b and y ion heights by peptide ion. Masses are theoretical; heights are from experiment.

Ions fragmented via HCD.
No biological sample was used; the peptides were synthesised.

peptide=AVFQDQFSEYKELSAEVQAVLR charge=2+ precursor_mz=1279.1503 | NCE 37
171.113 28 b2
175.119 46 y1
288.203 13 y2
318.181 23 b3
446.240 12 b4
458.309 23 y4
561.267 21 b5
586.367 20 y5
685.436 55 y6
814.478 24 y7
885.515 41 y8
972.547 100 y9
1085.631 93 y10
1194.098 8 y20 2+
1214.674 91 y11
1342.769 84 y12
1505.832 80 y13
1634.875 24 y14
1721.907 64 y15
1868.975 20 y16

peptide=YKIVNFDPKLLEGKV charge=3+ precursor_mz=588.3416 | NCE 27
118.086 11 y1
292.166 17 b2
303.203 9 y3
405.250 7 b3
432.245 5 y4
442.284 100 y8 2+
545.329 8 y5
573.332 9 y10 2+
630.353 9 y11 2+
658.413 6 y6
666.390 6 b11 2+
679.888 15 y12 2+
736.430 44 y13 2+
800.477 6 y14 2+
880.456 42 b7
883.561 6 y8

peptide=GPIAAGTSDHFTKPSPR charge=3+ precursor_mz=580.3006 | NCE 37
155.081 100 b2
175.119 8 y1
268.166 24 b3
272.172 10 y2
339.203 12 b4
359.204 5 y3
410.240 4 b5
416.737 2 y7 2+
456.257 77 y4
485.267 34 y8 2+
542.780 5 y9 2+
584.352 24 y5
586.296 11 y10 2+
636.820 11 y11 2+
665.331 47 y12 2+
685.399 58 y6
700.849 54 y13 2+
736.368 72 y14 2+
792.910 11 y15 2+
832.468 55 y7
969.526 25 y8
1084.553 9 y9
1171.585 13 y10
1272.633 2 y11
1329.655 2 y12

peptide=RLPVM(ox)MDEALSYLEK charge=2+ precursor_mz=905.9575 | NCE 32
147.113 100 y1
270.192 21 b2
276.155 86 y2
389.239 80 y3
430.212 10 b7 2+
466.314 20 b4
494.733 40 b8 2+
530.252 64 b9 2+
552.303 38 y4
586.794 22 b10 2+
613.349 16 b5
630.310 46 b11 2+
639.335 44 y5
744.390 9 b6
752.419 10 y6
823.456 12 y7
859.416 41 b7
952.499 16 y8
988.459 38 b8
1059.496 71 b9
1172.580 41 b10
1259.612 57 b11
1422.676 68 b12
1535.760 35 b13
1664.802 41 b14

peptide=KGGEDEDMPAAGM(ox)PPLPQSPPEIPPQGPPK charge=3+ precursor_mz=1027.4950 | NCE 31
147.113 2 y1
244.166 4 y2
341.218 15 y3
398.240 13 y4
487.215 4 b5
530.295 5 y10 2+
551.229 3 b11 2+
578.822 40 y11 2+
579.740 8 b12 2+
616.257 3 b6
623.351 8 y6
653.258 4 b13 2+
720.404 100 y7
731.284 4 b7
734.893 10 y14 2+
833.488 9 y8
862.325 21 b8
888.488 48 y17 2+
1030.415 7 b10
1059.583 18 y10
1101.452 7 b11
1156.636 41 y11
1158.473 8 b12
1305.509 33 b13
1468.779 23 y14
1612.698 8 b16

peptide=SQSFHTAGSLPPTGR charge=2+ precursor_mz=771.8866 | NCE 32
175.119 16 y1
216.098 27 b2
303.130 16 b3
430.241 6 y4
527.294 100 y5
547.291 31 y11 2+
587.257 19 b5
640.378 15 y6
664.341 9 y13 2+
688.305 24 b6
727.410 9 y7
728.371 5 y14 2+
759.342 15 b7
784.431 56 y8
855.468 75 y9
956.516 86 y10
1016.480 6 b10
1093.575 42 y11
1327.675 9 y13

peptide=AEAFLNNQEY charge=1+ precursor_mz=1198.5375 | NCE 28
182.081 17 y1
201.087 22 b2
272.124 86 b3
311.124 6 y2
419.193 100 b4
439.182 30 y3
532.277 59 b5
553.225 29 y4
646.320 49 b6
667.268 50 y5
760.362 67 b7
780.352 36 y6
888.421 75 b8
927.421 22 y7
998.458 12 y8
1017.464 44 b9

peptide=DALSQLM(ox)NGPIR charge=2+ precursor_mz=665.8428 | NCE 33
175.119 43 y1
187.071 100 b2
288.203 5 y2
300.155 61 b3
352.181 2 y6 2+
385.256 30 y3
387.187 23 b4
408.723 7 y7 2+
442.277 49 y4
472.753 5 y8 2+
515.246 7 b5
516.269 13 y9 2+
556.320 59 y5
572.811 6 y10 2+
628.330 7 b6
703.356 71 y6
775.365 2 b7
816.440 82 y7
944.498 43 y8
1031.530 92 y9
1144.614 6 y10

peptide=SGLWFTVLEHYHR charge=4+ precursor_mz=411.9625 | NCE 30
145.061 8 b2
175.119 64 y1
258.145 26 b3
306.654 90 y4 2+
312.178 32 y2
371.175 34 y5 2+
427.717 100 y6 2+
444.224 11 b4
475.241 62 y3
477.251 48 y7 2+
527.775 42 y8 2+
591.293 10 b5
612.300 70 y4
741.343 76 y5
854.427 69 y6

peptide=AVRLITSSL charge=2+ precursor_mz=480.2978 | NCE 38
132.102 100 y1
171.113 9 b2
219.134 80 y2
220.653 1 b4 2+
277.195 1 b5 2+
306.166 4 y3
327.214 55 b3
327.719 3 b6 2+
407.214 1 y4
440.298 44 b4
553.382 54 b5
654.430 30 b6
741.462 31 b7
789.483 9 y7
828.494 23 b8
888.551 1 y8

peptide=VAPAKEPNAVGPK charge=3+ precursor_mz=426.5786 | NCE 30
147.113 20 y1
171.113 46 b2
244.166 15 y2
301.187 40 y3
341.698 9 y7 2+
400.255 21 y4
470.267 37 y9 2+
471.293 13 y5
505.785 42 y10 2+
554.311 100 y11 2+
585.336 5 y6
589.830 15 y12 2+
682.388 91 y7
807.436 4 b8
811.431 35 y8
939.526 20 y9
1010.563 13 y10